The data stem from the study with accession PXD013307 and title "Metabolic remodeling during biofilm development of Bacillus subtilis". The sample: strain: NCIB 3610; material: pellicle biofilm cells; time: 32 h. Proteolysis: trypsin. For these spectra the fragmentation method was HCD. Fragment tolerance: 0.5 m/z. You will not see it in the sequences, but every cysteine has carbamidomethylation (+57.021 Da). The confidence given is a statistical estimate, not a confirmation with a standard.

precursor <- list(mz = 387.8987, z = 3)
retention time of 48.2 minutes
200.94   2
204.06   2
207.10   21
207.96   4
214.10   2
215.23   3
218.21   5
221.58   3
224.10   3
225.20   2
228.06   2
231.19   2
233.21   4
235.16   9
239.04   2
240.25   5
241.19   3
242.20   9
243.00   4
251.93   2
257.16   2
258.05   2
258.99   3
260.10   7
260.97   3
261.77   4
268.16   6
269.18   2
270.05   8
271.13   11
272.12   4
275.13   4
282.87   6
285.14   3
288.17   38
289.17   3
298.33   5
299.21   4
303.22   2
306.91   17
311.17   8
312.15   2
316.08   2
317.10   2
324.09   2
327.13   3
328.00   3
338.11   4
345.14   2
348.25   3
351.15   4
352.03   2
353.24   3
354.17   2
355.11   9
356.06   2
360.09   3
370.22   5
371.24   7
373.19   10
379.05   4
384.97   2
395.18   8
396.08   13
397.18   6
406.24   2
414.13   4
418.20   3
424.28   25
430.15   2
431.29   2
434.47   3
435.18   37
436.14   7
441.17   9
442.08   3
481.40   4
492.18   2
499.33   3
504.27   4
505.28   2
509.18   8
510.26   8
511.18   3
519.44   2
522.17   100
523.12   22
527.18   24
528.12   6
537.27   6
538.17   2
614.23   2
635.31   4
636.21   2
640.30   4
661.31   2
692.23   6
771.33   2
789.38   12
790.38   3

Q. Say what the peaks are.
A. [(260.10, "b(2)"), (271.13, "y(2)-NH3"), (288.17, "y(2)"), (345.14, "a(3)"), (355.11, "b(3)-H2O or b(7)-H2O^2"), (373.19, "b(3)"), (395.18, "y(7)^2"), (435.18, "y(3)"), (436.14, "y(3)+i"), (509.18, "b(5)-H2O"), (522.17, "y(4)"), (523.12, "y(4)+i"), (527.18, "b(5)"), (528.12, "b(5)+i"), (635.31, "y(5)"), (636.21, "y(5)+i"), (640.30, "b(6)"), (789.38, "y(7)"), (790.38, "y(7)+i")]

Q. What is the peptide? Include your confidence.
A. MKLPGISFLR
Estimated confidence: firm
Also possible: none in contention

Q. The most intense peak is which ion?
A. At m/z 522.17 the ion is y(4), which denotes the last 4 residues (SFLR), charge 1+.

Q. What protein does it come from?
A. Penicillin-binding protein 2B (pbpB, Q07868), residues 152 to 161; the same sequence is also encoded elsewhere (other genes: 1).

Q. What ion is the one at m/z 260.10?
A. m/z 260.10 = b(2); the first 2 residues (MK), charge 1+.

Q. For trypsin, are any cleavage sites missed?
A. 1 skipped, after K2.